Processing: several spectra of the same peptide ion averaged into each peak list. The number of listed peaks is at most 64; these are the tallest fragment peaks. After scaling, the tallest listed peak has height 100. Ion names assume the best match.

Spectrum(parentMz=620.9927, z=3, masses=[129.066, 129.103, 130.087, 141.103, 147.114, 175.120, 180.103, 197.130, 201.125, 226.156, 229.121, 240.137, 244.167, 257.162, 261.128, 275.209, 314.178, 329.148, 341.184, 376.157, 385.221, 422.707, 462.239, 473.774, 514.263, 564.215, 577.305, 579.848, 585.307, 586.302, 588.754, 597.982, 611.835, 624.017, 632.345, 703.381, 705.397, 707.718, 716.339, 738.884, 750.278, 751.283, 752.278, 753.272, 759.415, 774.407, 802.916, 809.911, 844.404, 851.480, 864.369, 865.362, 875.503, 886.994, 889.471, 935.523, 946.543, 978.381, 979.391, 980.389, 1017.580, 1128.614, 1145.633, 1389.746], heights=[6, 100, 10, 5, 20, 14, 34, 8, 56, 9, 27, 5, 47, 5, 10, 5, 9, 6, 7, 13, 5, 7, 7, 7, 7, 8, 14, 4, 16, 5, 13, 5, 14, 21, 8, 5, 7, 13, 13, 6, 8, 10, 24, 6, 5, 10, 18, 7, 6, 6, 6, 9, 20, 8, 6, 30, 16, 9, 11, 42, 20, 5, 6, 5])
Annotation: 147.114 y1+ | 244.167 y2+ | 577.305 y5+ | 705.397 y6+ | 875.503 y8+ | 946.543 y9+ | 473.774 y9++ | 1017.580 y10+ | 1145.633 y11+ | 738.884 y14++ | 774.407 y15++ | 802.916 y16++ | 129.066 b2+ | 257.162 b3+ | 314.178 b4+ | 385.221 b5+ | 514.263 b6+ | 585.307 b7+ | 716.339 b8+ | 844.404 b9+ | 422.707 b9++ | 129.103 y1-H2O+ | 130.087 y1-NH3+ | 226.156 y2-H2O+ | 1128.614 y11-NH3+ | 240.137 b3-NH3+ | 329.148 GAEA internal | 462.239 KFGE internal | 586.302 b7+ isotope
Likeliest peptide: AGKGAEAMQAAGLKFGEPK
Probability: 99%
Theoretical neutral mass: 1859.9564 Da; Bonds covered: 14 of 18; Taxon: Escherichia coli

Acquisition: The sample originates from Escherichia coli. MS/MS fragmentation: HCD.